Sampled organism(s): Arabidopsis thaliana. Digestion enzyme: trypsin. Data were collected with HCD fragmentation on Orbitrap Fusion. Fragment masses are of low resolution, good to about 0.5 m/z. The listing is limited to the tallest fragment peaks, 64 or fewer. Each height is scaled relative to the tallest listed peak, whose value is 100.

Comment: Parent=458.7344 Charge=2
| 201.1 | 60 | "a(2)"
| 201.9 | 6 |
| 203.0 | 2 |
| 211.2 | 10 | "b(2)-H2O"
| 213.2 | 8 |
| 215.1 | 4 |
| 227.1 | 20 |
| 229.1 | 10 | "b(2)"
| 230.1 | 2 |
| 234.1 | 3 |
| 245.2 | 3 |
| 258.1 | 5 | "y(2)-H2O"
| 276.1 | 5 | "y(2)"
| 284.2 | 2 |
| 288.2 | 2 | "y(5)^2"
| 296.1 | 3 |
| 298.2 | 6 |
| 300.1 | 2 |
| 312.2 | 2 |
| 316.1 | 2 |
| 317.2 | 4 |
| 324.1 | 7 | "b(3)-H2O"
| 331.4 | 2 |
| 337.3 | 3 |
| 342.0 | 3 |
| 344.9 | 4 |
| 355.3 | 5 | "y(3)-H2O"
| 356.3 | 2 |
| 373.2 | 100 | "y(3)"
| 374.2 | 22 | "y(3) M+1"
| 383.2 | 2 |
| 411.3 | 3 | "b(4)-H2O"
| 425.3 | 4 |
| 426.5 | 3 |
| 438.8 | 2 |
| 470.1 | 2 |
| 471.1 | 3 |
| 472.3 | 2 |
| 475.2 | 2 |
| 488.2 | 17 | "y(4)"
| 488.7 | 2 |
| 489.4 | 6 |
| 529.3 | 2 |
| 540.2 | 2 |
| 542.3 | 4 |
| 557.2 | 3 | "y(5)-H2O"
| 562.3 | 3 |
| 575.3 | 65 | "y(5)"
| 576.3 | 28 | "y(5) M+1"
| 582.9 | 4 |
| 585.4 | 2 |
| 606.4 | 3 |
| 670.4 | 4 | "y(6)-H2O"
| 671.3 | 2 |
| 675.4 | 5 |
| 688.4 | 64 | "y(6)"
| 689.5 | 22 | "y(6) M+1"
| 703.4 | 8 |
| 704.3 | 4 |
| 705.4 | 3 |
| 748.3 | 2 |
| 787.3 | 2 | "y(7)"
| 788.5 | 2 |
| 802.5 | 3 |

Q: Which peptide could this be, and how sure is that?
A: EVLSDPEK
P(correct): 99%
Lower-ranked matches: none close

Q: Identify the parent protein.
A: Chaperone protein dnaJ 3 (ATJ3, Q94AW8), residues 60 to 67 (shared; other genes: 3).

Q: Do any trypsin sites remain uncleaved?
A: It has none.